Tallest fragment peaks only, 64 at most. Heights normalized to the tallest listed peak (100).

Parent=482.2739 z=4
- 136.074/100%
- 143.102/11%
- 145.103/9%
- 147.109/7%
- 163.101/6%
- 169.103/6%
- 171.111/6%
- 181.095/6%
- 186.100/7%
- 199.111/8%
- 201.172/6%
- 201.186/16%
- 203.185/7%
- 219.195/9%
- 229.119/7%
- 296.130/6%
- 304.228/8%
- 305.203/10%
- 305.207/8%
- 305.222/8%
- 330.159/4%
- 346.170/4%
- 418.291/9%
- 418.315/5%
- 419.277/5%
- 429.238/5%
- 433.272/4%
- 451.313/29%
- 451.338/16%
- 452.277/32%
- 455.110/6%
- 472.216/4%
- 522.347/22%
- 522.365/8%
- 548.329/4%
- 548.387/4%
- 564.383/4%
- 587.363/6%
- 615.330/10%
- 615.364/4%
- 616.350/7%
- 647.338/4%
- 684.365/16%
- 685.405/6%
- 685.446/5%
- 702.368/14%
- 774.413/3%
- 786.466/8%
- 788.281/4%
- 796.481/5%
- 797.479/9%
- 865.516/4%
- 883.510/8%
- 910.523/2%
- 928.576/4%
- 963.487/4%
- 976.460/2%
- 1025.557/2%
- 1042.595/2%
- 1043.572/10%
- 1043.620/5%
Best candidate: [iTRAQ8plex]-FYSLLDPTYAK[iTRAQ8plex] (high, 99%)
Formula: C78[13C]14H140N18[15N]2O24
Explained intensity: 48%
Cleavages seen: 8 of 10
Protein's organism: Arachis hypogaea
Order not shown by the fragments: L4-D6
Assignments: Imm-Y = 136.07, cleaved tag = 305.21, y1+ = 451.31, b1+ = 452.28, y2+ = 522.35, b2+ = 615.33, b3-H2O+ = 684.37, y3+ = 685.41, b3+ = 702.37, y4+ = 786.47, y5+ = 883.51, b5-H2O+ = 910.52, b6-H2O+ = 1025.56, b6+ = 1043.57

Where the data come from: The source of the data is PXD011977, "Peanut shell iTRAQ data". Sampled organism(s): Arachis hypogaea. Recorded for this sample: run type: fraction series; material: shell; extract: high-pH reversed-phase peptide fraction; itraq channels: mixed treatment conditions. The digesting enzyme was trypsin. Mass spectrometer used: TripleTOF 5600.